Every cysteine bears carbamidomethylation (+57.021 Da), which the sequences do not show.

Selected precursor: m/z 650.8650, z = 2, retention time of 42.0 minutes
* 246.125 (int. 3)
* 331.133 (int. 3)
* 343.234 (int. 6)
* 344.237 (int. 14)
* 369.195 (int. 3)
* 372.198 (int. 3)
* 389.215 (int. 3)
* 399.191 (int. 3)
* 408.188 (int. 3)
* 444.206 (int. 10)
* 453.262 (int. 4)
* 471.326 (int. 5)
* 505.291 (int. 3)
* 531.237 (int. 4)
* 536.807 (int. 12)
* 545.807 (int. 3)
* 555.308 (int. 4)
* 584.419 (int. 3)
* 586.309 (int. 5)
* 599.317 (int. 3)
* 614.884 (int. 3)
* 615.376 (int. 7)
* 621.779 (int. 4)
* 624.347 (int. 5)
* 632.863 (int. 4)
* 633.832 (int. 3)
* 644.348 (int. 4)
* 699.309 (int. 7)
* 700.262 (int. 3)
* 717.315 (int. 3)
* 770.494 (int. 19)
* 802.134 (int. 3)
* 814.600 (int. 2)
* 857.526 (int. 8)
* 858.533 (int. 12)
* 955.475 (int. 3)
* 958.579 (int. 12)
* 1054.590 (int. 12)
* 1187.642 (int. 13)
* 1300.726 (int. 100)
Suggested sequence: IDNTSWIKPVK (almost certain)
Mods: none | Calculated mass: 1299.7187 Da | Share of listed intensity explained: 66% | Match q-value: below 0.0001 | Source protein: Candidate alpha-glucosidase Glycoside hydrolase family 97 (Fjoh_1400, A5FK37) | Residues: 293-303 | Protein's organism: Flavobacterium johnsoniae | Residues whose order the peaks leave open: P9-K11
Assignments: [(343.234, "y3"), (471.326, "y4"), (584.419, "y5"), (770.494, "y6"), (857.526, "y7"), (958.579, "y8"), (536.807, "y9++"), (1187.642, "y10"), (444.206, "b4"), (531.237, "b5"), (717.315, "b6"), (1054.590, "y9-H2O"), (699.309, "b6-H2O"), (1300.726, "precursor")]

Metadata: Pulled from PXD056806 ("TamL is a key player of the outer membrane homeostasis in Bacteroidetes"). The sample under study is from Flavobacterium johnsoniae. Digested with trypsin. Instrument | timsTOF Pro.